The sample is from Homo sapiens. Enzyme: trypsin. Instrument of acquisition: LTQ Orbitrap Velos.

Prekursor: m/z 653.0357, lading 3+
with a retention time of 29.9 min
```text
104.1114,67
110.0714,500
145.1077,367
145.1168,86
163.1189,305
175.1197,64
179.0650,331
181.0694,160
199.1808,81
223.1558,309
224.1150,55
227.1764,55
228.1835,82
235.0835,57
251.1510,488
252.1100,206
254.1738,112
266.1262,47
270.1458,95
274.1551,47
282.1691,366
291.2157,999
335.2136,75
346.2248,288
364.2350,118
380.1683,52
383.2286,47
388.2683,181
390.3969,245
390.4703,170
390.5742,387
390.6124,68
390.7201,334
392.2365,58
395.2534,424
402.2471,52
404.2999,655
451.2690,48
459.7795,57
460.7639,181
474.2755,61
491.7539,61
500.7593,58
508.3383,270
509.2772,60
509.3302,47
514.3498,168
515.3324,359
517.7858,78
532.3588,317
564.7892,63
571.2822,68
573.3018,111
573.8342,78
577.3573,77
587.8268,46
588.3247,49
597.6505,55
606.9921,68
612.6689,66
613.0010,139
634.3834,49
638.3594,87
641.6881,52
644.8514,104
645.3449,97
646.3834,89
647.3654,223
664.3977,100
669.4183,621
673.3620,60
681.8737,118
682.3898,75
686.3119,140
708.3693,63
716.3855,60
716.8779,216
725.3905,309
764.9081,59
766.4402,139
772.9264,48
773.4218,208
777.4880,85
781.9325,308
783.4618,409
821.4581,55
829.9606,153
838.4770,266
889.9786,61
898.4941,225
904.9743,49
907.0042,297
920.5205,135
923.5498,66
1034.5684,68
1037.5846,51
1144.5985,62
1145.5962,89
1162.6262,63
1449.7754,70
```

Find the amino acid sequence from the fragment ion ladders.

Neutral mass 1956.085 Da (precursor m/z 653.0357, 3+).

With water plus a proton (19.018) as the starting point, the y ladder from the C-terminus reads:
y1 291.2157: +272.1979 = K(+144.10)
y2 404.2999: +113.0842 = L/I
y3 532.3588: +128.0589 = Q
y4 669.4183: +137.0595 = H
y5 783.4618: +114.0435 = N
y6 920.5205: +137.0587 = H
y7 1034.5684: +114.0479 = N
y8 1162.6262: +128.0578 = Q
y? 1449.7754: +287.1492 = perhaps M + R (order unknown)
How far from the last y ion to MH+? 507.32 = unidentified residues

Take a proton (1.007) as the start and read the b series from the N-terminus:
b1 282.1691: +281.1618 = H with the terminal +144.10
b2 395.2534: +113.0843 = L/I
b3 508.3383: +113.0849 = L/I
b? 923.5498: +415.2115 = unidentified residues
b? 1037.5846: +114.0348 = N

What the steps support is (itraq4)-HLL[287.1492]QNHNHQLK(itraq4); they leave the rest open. Mass does not tell L from I, so L stands for either.

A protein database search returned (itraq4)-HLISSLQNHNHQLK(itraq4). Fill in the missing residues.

287.1492 = SSL (calculated 287.148)
Peptide mass: 1956.090 Da (calculated).

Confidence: almost certain, 99%
Annotated peaks: 110.0714: H immonium; 145.1077: intact tag; 199.1808: int. LI-CO; 224.1150: int. NH-CO; 227.1764: int. LI; 252.1100: int. NH; 254.1738: a1; 266.1262: int. HQ; 282.1691: b1; 291.2157: y1; 335.2136: y4^2+; 380.1683: int. QNH; 392.2365: y5^2+; 395.2534: b2; 404.2999: y2; 460.7639: y6^2+; 508.3383: b3; 509.2772: y7-NH3^2+; 514.3498: y3-H2O; 515.3324: y3-NH3; 517.7858: y7^2+; 532.3588: y3; 573.3018: y8-NH3^2+; 577.3573: b4-H2O; 587.8268: b9^2+; 588.3247: b9^2+ 13C; 638.3594: y9^2+; 644.8514: b10^2+; 645.3449: b10^2+ 13C; 647.3654: prec-NH3^3+; 664.3977: b5-H2O; 669.4183: y4; 673.3620: y10-NH3^2+; 681.8737: y10^2+; 716.3855: y11-H2O^2+; 716.8779: y11-NH3^2+; 725.3905: y11^2+; 766.4402: y5-NH3; 772.9264: y12-H2O^2+; 773.4218: y12-NH3^2+; 781.9325: y12^2+; 783.4618: y5; 829.9606: y13-NH3^2+; 838.4770: y13^2+; 920.5205: y6; 923.5498: b7; 1034.5684: y7; 1037.5846: b8; 1145.5962: y8-NH3; 1162.6262: y8; 1449.7754: y11